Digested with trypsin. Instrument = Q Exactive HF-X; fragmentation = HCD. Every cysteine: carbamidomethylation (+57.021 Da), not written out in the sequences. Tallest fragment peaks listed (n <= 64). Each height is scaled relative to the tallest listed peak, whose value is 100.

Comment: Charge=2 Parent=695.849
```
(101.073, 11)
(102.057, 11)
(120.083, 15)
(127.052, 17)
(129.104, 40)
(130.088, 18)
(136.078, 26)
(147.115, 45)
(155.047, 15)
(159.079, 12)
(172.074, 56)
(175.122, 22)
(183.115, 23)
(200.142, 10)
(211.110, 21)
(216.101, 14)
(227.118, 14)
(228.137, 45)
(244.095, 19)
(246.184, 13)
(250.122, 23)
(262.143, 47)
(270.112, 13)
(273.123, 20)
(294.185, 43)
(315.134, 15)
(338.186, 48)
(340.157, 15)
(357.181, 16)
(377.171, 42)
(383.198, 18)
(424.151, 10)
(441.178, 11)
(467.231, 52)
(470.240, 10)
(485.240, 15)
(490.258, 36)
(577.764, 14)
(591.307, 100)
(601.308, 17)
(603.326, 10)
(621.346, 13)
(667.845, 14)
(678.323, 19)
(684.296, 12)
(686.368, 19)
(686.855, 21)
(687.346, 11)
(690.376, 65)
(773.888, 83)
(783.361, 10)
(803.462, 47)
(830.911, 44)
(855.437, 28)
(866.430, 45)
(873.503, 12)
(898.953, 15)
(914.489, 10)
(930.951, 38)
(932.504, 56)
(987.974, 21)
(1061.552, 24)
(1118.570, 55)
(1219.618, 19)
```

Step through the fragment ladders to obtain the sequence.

At charge 2+, a precursor m/z of 695.849 gives a neutral mass of 1389.683 Da.

We read the y series from the C-terminus, starting from water plus a proton (19.018):
y1 147.115: +128.097 = K
y2 262.143: +115.028 = D
y3 377.171: +115.028 = D
y4 490.258: +113.087 = L/I
y5 591.307: +101.049 = T
y6 690.376: +99.069 = V
y7 803.462: +113.086 = L/I
y8 932.504: +129.042 = E
y9 1061.552: +129.048 = E
y10 1118.570: +57.018 = G
y11 1219.618: +101.048 = T
Difference between MH+ and the last y ion: 171.07 = a gap, perhaps G + N

With a proton (1.007) as the starting point, the b ladder from the N-terminus reads:
b2 172.074: +171.067 = a gap, perhaps G + N
b3 273.123: +101.049 = T

Reading, N- to C-terminus: (171.067 Da)TGEELVTLDDK (unresolved stretches are given as masses). Each L may be isoleucine.

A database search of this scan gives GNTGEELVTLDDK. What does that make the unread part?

171.067: GN, 171.064 by calculation
Whole peptide: calculated 1389.662 Da, measured 1389.683.

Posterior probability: 0.99
Marked peaks: 102.057: imm E, 129.104: y1-18, 130.088: y1-17, 147.115: y1, 155.047: b2-17, 159.079: internal TG, 172.074: b2, 216.101: internal NT, 262.143: y2, 273.123: b3, 377.171: y3, 441.178: b5-18, 490.258: y4, 591.307: y5, 601.308: y11-18^2+, 684.296: b7-17, 690.376: y6, 783.361: b8-17, 803.462: y7, 914.489: y8-18, 932.504: y8, 1061.552: y9, 1118.570: y10, 1219.618: y11